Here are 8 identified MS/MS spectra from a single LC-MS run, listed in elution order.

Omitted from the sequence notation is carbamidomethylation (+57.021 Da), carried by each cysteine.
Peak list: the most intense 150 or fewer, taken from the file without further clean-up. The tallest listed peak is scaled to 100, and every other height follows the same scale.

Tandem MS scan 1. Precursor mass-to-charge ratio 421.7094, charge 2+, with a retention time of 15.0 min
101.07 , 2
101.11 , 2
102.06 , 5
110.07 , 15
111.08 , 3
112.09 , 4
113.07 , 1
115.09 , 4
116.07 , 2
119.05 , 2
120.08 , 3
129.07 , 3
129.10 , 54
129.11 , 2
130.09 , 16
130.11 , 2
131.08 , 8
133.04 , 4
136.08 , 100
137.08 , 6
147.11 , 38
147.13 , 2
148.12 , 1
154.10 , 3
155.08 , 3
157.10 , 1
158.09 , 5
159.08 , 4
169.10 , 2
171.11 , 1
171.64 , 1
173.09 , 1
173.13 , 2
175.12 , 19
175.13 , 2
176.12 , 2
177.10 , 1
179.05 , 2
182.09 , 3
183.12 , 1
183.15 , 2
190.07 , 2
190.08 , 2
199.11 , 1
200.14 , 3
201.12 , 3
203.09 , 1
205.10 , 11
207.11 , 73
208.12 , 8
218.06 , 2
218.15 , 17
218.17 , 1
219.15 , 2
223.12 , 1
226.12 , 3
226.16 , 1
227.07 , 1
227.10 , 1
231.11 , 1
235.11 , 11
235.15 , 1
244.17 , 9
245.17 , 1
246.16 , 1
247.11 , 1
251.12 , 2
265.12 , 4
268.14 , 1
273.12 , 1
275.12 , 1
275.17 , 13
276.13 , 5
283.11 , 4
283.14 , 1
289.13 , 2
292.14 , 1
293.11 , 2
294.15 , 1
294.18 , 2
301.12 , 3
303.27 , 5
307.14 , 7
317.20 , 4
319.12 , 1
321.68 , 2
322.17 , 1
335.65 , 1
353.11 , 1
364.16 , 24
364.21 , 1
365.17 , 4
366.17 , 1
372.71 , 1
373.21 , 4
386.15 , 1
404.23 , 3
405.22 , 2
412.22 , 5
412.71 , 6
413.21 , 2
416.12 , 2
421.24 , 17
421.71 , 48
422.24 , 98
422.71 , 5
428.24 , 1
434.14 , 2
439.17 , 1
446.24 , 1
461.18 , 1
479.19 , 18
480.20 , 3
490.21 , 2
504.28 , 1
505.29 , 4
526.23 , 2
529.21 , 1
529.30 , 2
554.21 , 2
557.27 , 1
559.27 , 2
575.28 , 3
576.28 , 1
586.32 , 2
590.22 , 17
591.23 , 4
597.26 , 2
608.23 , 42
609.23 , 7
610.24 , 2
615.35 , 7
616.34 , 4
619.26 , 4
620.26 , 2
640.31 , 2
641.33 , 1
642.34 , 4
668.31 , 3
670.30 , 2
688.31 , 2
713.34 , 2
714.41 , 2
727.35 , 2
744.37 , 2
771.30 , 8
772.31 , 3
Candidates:
* [Gln->pyro-Glu]-QREEAAR | fairly high
What each peak is: immonium Q (101.07), immonium E (102.06), immonium R-NH3 (112.09), immonium R (129.11), y_1-NH3 (158.09), y_1 (175.12), y_1 isotope (176.12), y_2 (246.16), b_2-NH3 (251.12), b_2 (268.14), y_3 (317.20), prec-H2O++ (412.71), prec-H2O++ isotope (413.21), y_4 (446.24), b_4 (526.23), y_5-H2O (557.27), y_5 (575.28), y_5 isotope (576.28), b_5 (597.26), a_6 (640.31), b_6 (668.31)

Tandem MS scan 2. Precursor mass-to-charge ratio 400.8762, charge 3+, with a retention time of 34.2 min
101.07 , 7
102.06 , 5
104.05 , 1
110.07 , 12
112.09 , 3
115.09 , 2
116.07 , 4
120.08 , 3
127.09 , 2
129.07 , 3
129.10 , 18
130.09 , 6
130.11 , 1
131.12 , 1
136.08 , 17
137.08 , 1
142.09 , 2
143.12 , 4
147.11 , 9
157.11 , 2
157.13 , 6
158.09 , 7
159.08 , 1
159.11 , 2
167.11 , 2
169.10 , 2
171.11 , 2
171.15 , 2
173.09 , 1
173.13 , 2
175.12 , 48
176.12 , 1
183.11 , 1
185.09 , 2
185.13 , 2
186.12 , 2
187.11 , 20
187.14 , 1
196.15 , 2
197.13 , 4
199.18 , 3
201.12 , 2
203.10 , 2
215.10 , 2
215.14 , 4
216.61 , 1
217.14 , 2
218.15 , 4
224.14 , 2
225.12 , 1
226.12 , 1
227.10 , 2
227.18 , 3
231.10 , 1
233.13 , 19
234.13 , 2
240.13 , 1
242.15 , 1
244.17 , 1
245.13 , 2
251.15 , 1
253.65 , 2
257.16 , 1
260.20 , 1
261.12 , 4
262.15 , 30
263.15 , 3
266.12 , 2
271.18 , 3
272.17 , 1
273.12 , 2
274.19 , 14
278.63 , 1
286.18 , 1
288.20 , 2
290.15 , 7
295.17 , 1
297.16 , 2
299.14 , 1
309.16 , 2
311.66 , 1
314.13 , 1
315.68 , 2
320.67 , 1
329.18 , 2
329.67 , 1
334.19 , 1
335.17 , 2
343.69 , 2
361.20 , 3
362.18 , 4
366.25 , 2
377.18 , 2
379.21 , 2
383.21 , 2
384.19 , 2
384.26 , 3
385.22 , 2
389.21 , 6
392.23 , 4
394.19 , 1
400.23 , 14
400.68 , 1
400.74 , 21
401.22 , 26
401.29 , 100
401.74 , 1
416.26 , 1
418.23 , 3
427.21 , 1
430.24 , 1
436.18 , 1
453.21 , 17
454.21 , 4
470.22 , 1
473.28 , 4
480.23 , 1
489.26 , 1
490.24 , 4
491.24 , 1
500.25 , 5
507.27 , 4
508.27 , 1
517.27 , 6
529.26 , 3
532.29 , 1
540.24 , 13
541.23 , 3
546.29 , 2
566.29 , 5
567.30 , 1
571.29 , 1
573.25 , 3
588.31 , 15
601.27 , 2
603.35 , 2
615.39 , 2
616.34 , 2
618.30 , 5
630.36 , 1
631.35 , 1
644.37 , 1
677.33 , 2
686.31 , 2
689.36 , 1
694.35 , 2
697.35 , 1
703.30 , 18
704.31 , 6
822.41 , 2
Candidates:
* QIHQQLYDR | high
What each peak is: a_1 (101.07), immonium H (110.07), immonium R-NH3 (112.09), immonium Y (136.08), immonium Y isotope (137.08), y_1-H2O (157.11), y_1-NH3 (158.09), y_1 (175.12), y_1 isotope (176.12), b_2-H2O (224.14), b_2-NH3 (225.12), b_2 (242.15), b_4-H2O++ (245.13), y_2-NH3 (273.12), y_2 (290.15), b_5-H2O++ (309.16), b_3-H2O (361.20), b_3-NH3 (362.18), b_3 (379.21), int. HQQ (394.19), y_3-NH3 (436.18), y_3 (453.21), y_3 isotope (454.21), y_7++ (480.23), b_4-H2O (489.26), b_4-NH3 (490.24), b_4-NH3 isotope (491.24), b_4 (507.27), b_4 isotope (508.27), y_4 (566.29), y_4 isotope (567.30), b_5-NH3 (618.30), y_5-NH3 (677.33), y_5 (694.35), y_6 (822.41)

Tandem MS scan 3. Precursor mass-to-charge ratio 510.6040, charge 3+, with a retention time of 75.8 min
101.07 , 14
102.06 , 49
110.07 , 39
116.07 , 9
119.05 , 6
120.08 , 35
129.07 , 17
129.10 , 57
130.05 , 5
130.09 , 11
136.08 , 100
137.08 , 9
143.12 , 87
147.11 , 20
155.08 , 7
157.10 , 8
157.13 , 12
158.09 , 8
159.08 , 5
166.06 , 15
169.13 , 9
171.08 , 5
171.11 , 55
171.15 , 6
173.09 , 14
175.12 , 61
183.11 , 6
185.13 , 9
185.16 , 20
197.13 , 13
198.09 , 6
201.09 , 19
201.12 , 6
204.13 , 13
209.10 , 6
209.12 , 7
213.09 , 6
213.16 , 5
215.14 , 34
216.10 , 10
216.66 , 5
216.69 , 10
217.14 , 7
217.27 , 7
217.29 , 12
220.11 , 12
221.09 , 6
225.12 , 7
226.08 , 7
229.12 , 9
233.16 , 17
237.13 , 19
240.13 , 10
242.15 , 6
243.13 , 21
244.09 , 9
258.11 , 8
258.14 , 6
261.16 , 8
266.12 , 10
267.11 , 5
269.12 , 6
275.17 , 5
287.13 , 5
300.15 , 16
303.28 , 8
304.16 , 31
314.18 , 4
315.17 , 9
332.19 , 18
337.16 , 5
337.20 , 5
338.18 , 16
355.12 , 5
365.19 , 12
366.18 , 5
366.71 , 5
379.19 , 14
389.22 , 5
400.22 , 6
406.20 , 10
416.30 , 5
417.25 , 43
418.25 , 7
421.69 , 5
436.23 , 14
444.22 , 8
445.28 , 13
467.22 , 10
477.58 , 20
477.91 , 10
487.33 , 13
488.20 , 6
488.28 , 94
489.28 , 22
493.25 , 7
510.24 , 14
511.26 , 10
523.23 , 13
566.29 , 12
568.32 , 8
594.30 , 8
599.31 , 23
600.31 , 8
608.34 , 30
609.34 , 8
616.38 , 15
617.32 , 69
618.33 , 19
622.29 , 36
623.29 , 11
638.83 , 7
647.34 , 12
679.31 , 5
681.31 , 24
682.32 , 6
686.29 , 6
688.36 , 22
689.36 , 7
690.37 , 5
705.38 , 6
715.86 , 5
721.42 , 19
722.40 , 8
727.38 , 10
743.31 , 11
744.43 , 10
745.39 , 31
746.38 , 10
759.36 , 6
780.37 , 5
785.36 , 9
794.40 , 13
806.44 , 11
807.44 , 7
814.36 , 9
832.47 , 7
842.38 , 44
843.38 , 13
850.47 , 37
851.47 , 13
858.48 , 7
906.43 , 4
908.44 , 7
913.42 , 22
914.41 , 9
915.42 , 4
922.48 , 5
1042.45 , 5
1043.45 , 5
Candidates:
* VHELEKLDVEYR | high
What each peak is: immonium E (102.06), immonium H (110.07), immonium Y (136.08), immonium Y isotope (137.08), y_1-NH3 (158.09), y_1 (175.12), b_2 (237.13), b_4++ (240.13), y_2 (338.18), b_3 (366.18), y_3 (467.22), y_11+++ (477.58), y_11+++ isotope (477.91), y_4 (566.29), y_10++ (647.34), y_5 (681.31), y_5 isotope (682.32), y_11++ (715.86), y_6 (794.40), y_7 (922.48)
Looks chimeric with: AVEIYIQGK/2 at m/z 510.79, with y_1 (147.11), b_2 (171.11), y_2 (204.13), b_3 (300.15), y_3 (332.19), y_4 (445.28), y_5 (608.34), y_6 (721.42), y_7 (850.47)

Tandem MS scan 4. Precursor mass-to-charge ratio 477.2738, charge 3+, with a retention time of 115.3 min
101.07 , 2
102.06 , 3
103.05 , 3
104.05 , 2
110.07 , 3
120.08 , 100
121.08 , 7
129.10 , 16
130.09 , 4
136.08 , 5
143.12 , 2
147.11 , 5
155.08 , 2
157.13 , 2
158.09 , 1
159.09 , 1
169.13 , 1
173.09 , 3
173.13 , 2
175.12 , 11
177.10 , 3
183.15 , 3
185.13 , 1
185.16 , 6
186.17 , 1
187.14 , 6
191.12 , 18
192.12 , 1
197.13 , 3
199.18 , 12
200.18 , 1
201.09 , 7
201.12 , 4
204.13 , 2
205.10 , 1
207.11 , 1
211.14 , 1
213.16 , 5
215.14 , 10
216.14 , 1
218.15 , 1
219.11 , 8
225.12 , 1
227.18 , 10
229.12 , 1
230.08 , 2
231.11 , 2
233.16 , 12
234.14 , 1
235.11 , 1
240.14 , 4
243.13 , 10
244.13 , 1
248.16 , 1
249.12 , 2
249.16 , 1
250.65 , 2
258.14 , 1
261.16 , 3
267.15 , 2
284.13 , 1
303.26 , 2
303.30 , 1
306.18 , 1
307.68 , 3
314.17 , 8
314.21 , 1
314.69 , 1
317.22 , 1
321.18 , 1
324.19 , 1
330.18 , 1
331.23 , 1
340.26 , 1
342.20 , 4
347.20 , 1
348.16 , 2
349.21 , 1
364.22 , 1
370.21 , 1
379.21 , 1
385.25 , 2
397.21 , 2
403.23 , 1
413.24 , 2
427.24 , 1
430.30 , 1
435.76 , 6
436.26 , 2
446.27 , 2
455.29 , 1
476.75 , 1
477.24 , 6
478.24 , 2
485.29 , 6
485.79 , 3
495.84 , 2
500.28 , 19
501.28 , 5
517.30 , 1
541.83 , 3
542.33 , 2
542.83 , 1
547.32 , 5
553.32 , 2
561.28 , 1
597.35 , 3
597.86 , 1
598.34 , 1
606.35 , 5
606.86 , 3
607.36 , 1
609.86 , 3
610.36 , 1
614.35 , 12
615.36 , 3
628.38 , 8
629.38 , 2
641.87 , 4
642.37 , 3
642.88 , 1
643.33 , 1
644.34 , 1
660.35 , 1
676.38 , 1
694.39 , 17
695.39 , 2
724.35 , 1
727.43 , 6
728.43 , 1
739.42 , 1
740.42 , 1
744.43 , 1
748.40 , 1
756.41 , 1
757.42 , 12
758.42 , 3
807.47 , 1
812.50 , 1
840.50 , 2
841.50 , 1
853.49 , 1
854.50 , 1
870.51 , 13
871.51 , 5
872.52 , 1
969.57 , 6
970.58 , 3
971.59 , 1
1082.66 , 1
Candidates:
* FAELVLEKPLDR | high
What each peak is: immonium E (102.06), immonium F (120.08), immonium F isotope (121.08), y_1-NH3 (158.09), int. AE-CO (173.09), y_1 (175.12), int. PL-CO (183.15), int. LV-CO (185.16), int. LV-CO isotope (186.17), a_2 (191.12), a_2 isotope (192.12), int. AE (201.09), int. LD-CO (201.12), int. PL (211.14), int. LV (213.16), int. EL-CO (215.14), b_2 (219.11), int. EL-H2O (225.12), int. LD (229.12), int. EK-H2O (240.14), int. EL (243.13), int. EL isotope (244.13), y_4++ (250.65), int. EK (258.14), y_5-NH3++ (306.18), int. AEL (314.17), y_5++ (314.69), int. ELV-H2O (324.19), int. ELV (342.20), b_3 (348.16), y_6-H2O++ (370.21), y_6++ (379.21), y_3 (403.23), int. AELV (413.24), y_7++ (435.76), y_7++ isotope (436.26), int. ELVL (455.29), y_8++ (485.29), y_8++ isotope (485.79), y_4 (500.28), y_4 isotope (501.28), y_9++ (541.83), y_9++ isotope (542.33), y_9++ 2nd isotope (542.83), y_10-H2O++ (597.35), y_10-H2O++ isotope (597.86), y_10++ (606.35), y_10++ isotope (606.86), y_10++ 2nd isotope (607.36), y_5 (628.38), y_5 isotope (629.38), y_11++ (641.87), y_11++ isotope (642.37), y_11++ 2nd isotope (642.88), y_6-H2O (739.42), y_6 (757.42), y_6 isotope (758.42), y_7 (870.51), y_7 isotope (871.51), y_7 2nd isotope (872.52), y_8 (969.57), y_8 isotope (970.58), y_9 (1082.66)

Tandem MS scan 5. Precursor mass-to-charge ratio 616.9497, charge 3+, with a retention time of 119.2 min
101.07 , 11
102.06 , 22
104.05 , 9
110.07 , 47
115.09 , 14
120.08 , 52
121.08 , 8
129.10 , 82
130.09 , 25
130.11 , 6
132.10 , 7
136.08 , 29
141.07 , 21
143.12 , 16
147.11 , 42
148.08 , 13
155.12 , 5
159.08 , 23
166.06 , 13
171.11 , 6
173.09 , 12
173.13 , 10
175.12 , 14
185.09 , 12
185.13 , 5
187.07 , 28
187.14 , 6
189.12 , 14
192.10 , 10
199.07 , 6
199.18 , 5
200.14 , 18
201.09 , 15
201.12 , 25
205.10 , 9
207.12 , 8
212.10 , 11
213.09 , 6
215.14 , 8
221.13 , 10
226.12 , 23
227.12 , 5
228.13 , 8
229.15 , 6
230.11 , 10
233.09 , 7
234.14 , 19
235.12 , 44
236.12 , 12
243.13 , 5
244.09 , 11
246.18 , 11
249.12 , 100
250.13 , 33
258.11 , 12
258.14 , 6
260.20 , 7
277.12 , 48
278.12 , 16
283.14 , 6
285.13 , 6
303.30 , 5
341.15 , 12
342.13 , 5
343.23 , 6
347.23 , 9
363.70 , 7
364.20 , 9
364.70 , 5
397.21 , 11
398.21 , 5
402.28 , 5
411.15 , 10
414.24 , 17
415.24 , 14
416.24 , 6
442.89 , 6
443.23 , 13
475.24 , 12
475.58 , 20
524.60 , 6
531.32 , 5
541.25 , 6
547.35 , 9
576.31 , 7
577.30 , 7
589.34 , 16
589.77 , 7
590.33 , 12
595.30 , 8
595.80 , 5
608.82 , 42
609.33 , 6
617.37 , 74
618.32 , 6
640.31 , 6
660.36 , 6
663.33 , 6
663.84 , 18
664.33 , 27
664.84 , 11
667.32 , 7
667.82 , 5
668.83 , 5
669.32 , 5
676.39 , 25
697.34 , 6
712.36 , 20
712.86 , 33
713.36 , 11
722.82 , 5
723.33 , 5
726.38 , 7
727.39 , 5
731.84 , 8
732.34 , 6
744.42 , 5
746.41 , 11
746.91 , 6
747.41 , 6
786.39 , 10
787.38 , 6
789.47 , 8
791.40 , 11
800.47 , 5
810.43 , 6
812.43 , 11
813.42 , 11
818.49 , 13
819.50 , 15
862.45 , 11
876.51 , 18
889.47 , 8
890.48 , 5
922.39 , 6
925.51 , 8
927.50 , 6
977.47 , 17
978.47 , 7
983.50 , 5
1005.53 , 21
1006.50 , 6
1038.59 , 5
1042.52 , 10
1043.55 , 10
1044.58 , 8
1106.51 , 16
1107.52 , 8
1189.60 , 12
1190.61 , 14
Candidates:
* ADAEENLEDAMEEVRK | fairly high
What each peak is: immonium E (102.06), immonium M (104.05), y_1-H2O (129.10), y_1-NH3 (130.09), y_1-H2O isotope (130.11), y_1 (147.11), a_2 (159.08), b_2 (187.07), a_3 (230.11), b_3 (258.11), y_3 (402.28), y_4 (531.32), y_5 (660.36), y_11++ (667.32), y_11++ isotope (667.82), y_12-NH3++ (723.33), y_12++ (731.84), y_12++ isotope (732.34), y_6 (791.40), y_7 (862.45), y_8 (977.47), y_8 isotope (978.47), y_9 (1106.51)

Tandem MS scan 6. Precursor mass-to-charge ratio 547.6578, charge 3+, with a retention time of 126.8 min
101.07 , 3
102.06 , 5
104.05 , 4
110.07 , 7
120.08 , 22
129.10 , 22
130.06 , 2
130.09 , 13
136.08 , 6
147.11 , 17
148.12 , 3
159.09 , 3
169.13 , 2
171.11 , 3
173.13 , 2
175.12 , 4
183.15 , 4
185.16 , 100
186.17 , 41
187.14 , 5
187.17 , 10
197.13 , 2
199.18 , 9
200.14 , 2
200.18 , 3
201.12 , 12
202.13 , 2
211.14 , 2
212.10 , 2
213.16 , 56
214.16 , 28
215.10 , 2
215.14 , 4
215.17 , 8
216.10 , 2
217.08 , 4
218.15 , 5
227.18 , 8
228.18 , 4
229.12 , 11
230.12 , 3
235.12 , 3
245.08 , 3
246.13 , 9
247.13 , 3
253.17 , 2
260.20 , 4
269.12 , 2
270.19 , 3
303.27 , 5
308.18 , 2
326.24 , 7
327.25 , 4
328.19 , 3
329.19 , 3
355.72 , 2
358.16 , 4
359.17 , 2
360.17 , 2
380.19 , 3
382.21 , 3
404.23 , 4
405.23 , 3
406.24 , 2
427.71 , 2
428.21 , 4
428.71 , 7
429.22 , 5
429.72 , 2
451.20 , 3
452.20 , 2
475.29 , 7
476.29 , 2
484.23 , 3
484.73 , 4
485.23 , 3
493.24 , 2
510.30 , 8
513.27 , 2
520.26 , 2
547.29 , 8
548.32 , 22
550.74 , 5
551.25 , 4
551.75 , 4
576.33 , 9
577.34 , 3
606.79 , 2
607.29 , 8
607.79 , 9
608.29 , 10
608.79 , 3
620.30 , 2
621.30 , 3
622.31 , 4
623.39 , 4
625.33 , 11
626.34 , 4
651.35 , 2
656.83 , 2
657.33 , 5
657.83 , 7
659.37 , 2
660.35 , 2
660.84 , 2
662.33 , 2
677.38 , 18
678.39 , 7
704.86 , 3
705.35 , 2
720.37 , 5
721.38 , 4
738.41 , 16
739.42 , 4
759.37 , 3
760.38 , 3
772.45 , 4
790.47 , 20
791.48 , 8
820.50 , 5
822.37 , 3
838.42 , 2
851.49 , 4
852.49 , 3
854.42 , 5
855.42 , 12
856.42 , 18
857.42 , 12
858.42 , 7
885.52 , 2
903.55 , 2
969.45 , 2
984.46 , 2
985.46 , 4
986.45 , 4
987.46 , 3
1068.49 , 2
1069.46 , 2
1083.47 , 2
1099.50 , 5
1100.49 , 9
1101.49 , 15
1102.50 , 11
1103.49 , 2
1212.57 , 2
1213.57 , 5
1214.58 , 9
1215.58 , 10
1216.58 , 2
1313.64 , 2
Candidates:
* DIKPGNLLLTTGGTLK | high
What each peak is: y_1-H2O (129.10), y_1-NH3 (130.09), y_1 (147.11), y_1 isotope (148.12), a_2 (201.12), a_2 isotope (202.13), int. TGG (216.10), b_2 (229.12), b_2 isotope (230.12), y_2 (260.20), int. PGN (269.12), int. PGNL (382.21), y_5 (475.29), y_5 isotope (476.29), y_6 (576.33), y_6 isotope (577.34), b_6 (625.33), b_6 isotope (626.34), y_7-H2O (659.37), y_7 (677.38), y_7 isotope (678.39), b_7-NH3 (721.38), b_7 (738.41), b_7 isotope (739.42), y_8-H2O (772.45), y_8 (790.47), y_8 isotope (791.48), y_9 (903.55)

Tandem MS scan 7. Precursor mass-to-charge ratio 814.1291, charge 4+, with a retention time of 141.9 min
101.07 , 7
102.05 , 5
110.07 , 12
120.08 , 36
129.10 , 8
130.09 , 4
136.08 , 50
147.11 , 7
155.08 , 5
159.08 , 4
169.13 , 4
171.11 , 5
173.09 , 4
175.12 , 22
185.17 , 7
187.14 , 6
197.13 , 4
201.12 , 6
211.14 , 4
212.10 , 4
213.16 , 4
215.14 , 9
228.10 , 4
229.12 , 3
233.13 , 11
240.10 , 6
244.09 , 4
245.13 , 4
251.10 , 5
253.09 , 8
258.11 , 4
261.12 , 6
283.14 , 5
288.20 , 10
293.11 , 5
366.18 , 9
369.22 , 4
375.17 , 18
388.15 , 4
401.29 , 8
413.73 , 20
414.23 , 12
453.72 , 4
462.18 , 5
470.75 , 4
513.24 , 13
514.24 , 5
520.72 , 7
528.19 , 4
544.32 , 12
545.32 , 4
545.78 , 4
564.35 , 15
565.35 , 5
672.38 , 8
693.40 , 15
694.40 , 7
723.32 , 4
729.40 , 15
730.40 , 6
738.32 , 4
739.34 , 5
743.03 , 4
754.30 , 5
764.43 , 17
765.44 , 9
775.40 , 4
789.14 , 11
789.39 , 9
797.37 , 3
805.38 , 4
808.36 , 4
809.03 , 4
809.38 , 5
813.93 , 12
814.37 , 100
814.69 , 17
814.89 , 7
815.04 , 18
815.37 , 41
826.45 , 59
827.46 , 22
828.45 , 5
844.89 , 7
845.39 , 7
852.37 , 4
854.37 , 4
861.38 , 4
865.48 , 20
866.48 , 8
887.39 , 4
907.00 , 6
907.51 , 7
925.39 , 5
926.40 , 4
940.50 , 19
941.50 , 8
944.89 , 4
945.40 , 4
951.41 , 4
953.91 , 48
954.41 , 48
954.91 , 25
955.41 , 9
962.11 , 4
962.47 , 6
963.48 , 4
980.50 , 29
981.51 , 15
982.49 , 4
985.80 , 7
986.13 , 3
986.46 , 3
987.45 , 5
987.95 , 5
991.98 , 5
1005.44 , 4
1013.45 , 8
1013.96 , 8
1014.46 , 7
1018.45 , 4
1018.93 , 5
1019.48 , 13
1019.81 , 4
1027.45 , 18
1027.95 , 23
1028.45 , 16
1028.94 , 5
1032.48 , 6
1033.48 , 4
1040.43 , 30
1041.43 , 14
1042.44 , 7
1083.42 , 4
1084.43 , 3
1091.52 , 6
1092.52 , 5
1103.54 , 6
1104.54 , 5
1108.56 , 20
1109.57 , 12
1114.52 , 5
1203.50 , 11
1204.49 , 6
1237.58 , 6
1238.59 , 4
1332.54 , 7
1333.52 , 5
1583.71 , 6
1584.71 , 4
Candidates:
* SSATDPWHLDHLDSASADFPYNPGQGQAIR | fairly high
What each peak is: immonium Q (101.07), immonium H (110.07), immonium F (120.08), immonium Y (136.08), int. PG (155.08), int. SA (159.08), int. AT (173.09), y_1 (175.12), int. NP (212.10), b_3-H2O (228.10), int. PY-CO (233.13), int. FP (245.13), int. DH (253.09), int. PY (261.12), int. PGQ (283.14), y_2 (288.20), int. PYN (375.17), y_8++ (413.73), y_8++ isotope (414.23), b_5 (462.18), y_9++ (470.75), y_5 (544.32), y_5 isotope (545.32), y_6 (672.38), y_7 (729.40), y_7 isotope (730.40), b_13++ (738.32), b_15-H2O++ (808.36), y_8 (826.45), y_8 isotope (827.46), b_24+++ (861.38), b_17-H2O++ (887.39), y_9 (940.50), y_9 isotope (941.50), b_18-H2O++ (944.89), b_18-H2O++ isotope (945.40), b_18++ (953.91), b_18++ isotope (954.41), b_18++ 2nd isotope (954.91), b_18++ 3rd isotope (955.41), b_19-H2O++ (1018.45), b_19++ (1027.45), b_19++ isotope (1027.95), b_19++ 2nd isotope (1028.45), y_10 (1103.54), y_10 isotope (1104.54), y_29++ (1583.71)
Looks chimeric with: IDHFPEDADYEQDTAEYLLR/3 at m/z 814.04, with b_2 (229.12), b_3 (366.18), y_3 (401.29), b_4 (513.24), y_4 (564.35), b_6 (739.34), y_6 (764.43), b_7 (854.37), y_7 (865.48), y_8 (980.50), b_9 (1040.43), y_9 (1108.56), b_10 (1203.50), b_11 (1332.54)

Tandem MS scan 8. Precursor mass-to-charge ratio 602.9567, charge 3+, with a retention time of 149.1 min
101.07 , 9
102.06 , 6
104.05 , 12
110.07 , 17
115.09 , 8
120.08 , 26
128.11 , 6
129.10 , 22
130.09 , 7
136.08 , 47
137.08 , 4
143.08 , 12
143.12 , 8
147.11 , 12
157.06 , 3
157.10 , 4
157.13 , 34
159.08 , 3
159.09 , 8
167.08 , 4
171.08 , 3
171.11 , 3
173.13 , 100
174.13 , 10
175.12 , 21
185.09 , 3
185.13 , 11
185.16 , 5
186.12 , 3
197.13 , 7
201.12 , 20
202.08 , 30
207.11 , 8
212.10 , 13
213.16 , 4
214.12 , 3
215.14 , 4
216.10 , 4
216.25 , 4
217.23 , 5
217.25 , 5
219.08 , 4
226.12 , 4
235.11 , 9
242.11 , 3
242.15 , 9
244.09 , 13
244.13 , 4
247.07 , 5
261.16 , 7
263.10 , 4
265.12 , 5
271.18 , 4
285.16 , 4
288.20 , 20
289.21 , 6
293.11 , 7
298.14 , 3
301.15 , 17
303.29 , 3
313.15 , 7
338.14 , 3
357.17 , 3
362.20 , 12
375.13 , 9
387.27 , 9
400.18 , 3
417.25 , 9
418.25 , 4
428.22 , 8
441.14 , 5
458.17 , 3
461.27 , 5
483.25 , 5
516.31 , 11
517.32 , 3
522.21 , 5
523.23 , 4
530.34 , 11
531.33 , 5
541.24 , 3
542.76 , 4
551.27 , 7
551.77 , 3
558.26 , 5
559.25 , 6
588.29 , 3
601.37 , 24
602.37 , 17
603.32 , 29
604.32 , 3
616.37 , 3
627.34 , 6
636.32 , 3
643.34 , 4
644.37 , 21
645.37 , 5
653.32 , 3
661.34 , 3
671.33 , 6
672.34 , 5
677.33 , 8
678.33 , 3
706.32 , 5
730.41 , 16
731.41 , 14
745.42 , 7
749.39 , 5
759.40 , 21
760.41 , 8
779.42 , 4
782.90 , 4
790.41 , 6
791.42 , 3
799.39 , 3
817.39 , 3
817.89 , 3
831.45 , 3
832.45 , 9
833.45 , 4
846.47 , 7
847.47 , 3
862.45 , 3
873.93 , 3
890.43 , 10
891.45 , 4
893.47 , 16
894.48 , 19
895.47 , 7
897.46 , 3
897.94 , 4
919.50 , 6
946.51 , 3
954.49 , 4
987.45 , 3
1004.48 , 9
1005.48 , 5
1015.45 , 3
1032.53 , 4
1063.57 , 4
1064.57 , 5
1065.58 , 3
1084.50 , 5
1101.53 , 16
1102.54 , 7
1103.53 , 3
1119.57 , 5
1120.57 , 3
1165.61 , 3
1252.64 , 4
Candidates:
* AIQDMFPNMDQEVIR | high
What each peak is: immonium Q (101.07), immonium E (102.06), immonium M (104.05), immonium F (120.08), a_2 (157.13), y_1 (175.12), b_2 (185.13), y_2-NH3 (271.18), y_2 (288.20), y_2 isotope (289.21), int. IQD (357.17), int. QDM (375.13), y_3 (387.27), b_4 (428.22), int. PNMD (458.17), y_4 (516.31), y_4 isotope (517.32), b_5-H2O (541.24), y_9-NH3++ (542.76), y_9++ (551.27), y_9++ isotope (551.77), b_5 (559.25), y_5-NH3 (627.34), y_5 (644.37), a_6 (678.33), b_6 (706.32), y_6 (759.40), y_6 isotope (760.41), y_7 (890.43), y_8-NH3 (987.45), y_8 (1004.48), y_8 isotope (1005.48), y_9-NH3 (1084.50), y_9 (1101.53), y_9 isotope (1102.54), y_9 2nd isotope (1103.53)
Looks chimeric with: AAVPSGASTGIYEALELR/3 at m/z 602.32, with b_2 (143.08), b_3 (242.15), y_3 (417.25), b_6 (483.25), y_5 (601.37), y_6 (730.41), b_10 (799.39), y_7 (893.47), y_9 (1063.57)

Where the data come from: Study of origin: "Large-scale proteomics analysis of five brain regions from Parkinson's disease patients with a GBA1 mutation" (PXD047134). Derived from Homo sapiens. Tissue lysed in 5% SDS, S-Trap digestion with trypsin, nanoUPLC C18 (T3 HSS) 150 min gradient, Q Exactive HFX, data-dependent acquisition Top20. Conditions of this sample: material: brain tissue; clinical group: idiopathic Parkinson's disease. Proteins were digested with trypsin. Fragmentation method: HCD.